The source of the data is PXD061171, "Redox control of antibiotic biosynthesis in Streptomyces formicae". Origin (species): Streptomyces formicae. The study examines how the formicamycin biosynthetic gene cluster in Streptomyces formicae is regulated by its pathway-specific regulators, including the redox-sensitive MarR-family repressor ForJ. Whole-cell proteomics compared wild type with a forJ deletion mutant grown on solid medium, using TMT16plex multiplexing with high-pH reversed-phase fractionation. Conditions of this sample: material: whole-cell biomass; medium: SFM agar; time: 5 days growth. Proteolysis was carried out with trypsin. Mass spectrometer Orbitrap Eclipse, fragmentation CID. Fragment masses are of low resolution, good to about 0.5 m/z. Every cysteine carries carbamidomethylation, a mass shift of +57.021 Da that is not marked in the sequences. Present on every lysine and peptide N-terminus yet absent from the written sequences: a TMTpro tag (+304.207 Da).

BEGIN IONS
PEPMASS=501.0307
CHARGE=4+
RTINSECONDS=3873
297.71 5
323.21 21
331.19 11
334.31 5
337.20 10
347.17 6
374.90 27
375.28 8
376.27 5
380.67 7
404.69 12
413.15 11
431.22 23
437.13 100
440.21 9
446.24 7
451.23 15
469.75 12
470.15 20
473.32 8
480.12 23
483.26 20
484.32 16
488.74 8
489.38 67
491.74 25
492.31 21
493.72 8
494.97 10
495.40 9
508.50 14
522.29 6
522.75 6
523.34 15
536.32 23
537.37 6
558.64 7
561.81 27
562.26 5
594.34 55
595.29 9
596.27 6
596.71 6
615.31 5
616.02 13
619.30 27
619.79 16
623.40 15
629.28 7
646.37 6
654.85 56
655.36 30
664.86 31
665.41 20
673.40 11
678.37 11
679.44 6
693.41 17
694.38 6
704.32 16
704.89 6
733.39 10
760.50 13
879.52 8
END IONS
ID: AFAVADHQIAHVYVR, probability 99%
Modifications: only the fixed ones | Calculated monoisotopic mass: 2000.0917 Da | Explained intensity: 49% | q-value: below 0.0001 | Measured neutral mass: 2000.094 Da | Order not fixed by the main ion series: A1-F2, H7-I9, V12-R15
Assignments:
337.20,y5(2+)
437.13,y3 or y11(3+)
489.38,b11(3+)
495.40,a2
523.34,b2
536.32,y4
537.37,y4 M+1
561.81,y9(2+)
594.34,b3
595.29,b3 M+1
619.30,y10(2+)
629.28,b9(2+)
654.85,y11(2+)
664.86,b10(2+)
673.40,y5
693.41,b4
694.38,b4 M+1
704.32,y12(2+)
733.39,b11(2+)
879.52,b6